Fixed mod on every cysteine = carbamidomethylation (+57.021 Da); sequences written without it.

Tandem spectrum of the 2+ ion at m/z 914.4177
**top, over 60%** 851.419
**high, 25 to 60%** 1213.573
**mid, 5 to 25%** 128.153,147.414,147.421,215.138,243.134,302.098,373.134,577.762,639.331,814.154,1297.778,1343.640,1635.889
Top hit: IEDGAEFNTPDSLEYK - fairly high, 90%
Chemical formula: C80H118N18O31; Calculated monoisotopic mass: 1826.8210 Da; Matched intensity: 71%; Cleavages seen: 4 of 15; Neutral mass: 1826.821 Da
Annotated peaks: a2 (215.138); b2 (243.134); EDG internal (302.098); EDGA internal (373.134); y5 (639.331); y7 (851.419); y10 (1213.573)

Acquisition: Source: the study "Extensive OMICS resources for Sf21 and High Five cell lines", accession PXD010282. Species listed for the study: Spodoptera frugiperda and Trichoplusia ni. Sample details: strain: High Five; material: cells; extract: tryptic peptides, high pH reversed-phase prefractionated; method: MaxQuant Andromeda peak list, HCD FTMS. Digestion: trypsin. These are deconvoluted peaks, so an ion of higher charge, the precursor included, can appear at its 1+ m/z.